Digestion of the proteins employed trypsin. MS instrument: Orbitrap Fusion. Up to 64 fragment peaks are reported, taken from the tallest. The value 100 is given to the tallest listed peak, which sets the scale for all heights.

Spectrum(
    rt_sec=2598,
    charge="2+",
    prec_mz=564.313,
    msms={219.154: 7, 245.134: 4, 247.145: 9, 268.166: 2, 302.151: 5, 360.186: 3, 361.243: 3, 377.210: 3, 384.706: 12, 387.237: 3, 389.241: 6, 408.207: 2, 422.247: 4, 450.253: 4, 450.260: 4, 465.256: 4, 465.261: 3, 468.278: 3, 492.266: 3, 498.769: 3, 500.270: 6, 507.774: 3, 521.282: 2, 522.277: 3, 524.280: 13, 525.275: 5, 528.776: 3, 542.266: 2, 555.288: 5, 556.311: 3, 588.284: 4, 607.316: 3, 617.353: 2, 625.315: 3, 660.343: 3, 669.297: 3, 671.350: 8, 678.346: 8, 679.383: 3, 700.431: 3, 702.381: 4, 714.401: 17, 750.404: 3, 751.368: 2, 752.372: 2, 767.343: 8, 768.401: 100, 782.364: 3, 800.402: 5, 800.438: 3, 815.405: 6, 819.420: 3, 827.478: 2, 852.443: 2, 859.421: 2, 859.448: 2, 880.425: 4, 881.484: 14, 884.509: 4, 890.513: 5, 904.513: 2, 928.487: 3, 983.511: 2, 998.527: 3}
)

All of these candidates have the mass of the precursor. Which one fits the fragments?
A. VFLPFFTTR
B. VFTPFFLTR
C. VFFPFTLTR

VFLPFFTTR, option A.

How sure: 0.99
Matched peaks: 377.210 y3 | 524.280 y4 | 671.350 y5 | 768.401 y6 | 384.706 y6++ | 881.484 y7 | 247.145 b2 | 360.186 y3-NH3 | 750.404 y6-H2O | 751.368 y6-NH3 | 219.154 a2